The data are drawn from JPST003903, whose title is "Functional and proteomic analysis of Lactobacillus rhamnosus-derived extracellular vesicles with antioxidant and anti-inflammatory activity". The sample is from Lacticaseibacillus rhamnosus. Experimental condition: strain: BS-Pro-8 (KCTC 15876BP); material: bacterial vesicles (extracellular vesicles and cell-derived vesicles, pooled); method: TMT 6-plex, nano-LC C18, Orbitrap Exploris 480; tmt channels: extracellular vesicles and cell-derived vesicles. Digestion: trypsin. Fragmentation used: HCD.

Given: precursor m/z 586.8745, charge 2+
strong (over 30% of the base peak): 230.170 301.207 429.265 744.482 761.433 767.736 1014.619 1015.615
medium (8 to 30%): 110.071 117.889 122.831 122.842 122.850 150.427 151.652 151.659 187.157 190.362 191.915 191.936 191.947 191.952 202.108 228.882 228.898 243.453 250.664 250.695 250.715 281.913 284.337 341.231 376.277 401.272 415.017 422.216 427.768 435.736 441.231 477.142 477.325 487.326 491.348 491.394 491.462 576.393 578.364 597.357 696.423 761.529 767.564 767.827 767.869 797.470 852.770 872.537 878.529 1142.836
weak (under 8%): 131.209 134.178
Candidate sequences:
  (tmt)-AQPAVTK(tmt) (95%)
Modifications: a TMT 6/10/11-plex tag on the N-terminus and a TMT 6/10/11-plex tag on K7
Calculated monoisotopic mass: 1171.7331 Da
Mass error: +1.2 ppm
Stretches of unproven order: P3-A4
Fragment ions:
| m/z | ion |
|---|---|
| 230.170 | whole tag |
| 301.207 | b1 |
| 376.277 | y1 |
| 401.272 | a2 |
| 427.768 | y6-H2O++ |
| 429.265 | b2 |
| 477.325 | y2 |
| 576.393 | y3 |
| 578.364 | precursor-NH3++ |
| 597.357 | b4 |
| 696.423 | b5 |
| 744.482 | y5 |
| 797.470 | b6 |
| 872.537 | y6 |